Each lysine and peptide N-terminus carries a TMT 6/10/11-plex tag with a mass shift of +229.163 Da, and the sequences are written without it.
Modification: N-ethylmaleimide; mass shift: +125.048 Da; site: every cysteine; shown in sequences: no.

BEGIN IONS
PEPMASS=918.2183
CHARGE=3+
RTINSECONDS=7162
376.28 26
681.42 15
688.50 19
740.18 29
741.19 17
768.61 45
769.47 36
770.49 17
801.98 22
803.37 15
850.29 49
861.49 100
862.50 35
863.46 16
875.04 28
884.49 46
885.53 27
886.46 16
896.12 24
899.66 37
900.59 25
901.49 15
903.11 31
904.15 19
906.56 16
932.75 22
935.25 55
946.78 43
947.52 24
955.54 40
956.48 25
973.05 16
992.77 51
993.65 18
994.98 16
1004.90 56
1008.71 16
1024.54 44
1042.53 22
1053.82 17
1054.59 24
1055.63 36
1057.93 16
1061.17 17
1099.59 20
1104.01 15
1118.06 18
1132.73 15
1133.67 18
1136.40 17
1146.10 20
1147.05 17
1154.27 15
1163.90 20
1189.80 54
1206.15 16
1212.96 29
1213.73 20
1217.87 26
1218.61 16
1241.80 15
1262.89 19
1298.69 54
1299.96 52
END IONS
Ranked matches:
#1 VVELVDAVYGPYKPFQLK (99%)
Modified residues: only the fixed ones
Calculated monoisotopic mass: 2751.6184 Da
Error: +5.3 ppm
Backbone bonds with an ion: 12 of 17
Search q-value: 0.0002
Species: Mus musculus
Order not fixed by the main ion series: V2-L4, P11-K13, F15-Q16
Ions assigned: 861.49: y5, 935.25: y12^2, 992.77: y13^2, 850.29: y10^2, 884.49: b6, 768.61: y9^2, 946.78: b13^2, 955.54: b7, 899.66: y11^2, 862.50: y5+i, 1212.96: y17^2, 740.18: y8^2, 885.53: b6+i, 376.28: y1, 956.48: b7+i, 1054.59: b8, 1042.53: y14^2, 994.98: b14^2, 1132.73: b16^2, 1154.27: y16-H2O^2

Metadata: Source organism: Mus musculus. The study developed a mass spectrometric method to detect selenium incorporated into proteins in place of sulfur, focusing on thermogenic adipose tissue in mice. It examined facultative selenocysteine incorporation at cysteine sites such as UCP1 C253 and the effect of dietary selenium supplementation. The proteins had been digested by trypsin. The measurements used LTQ Orbitrap Velos as the mass spectrometer and CID for fragmentation. The fragment scans are low resolution (about ±0.5 m/z).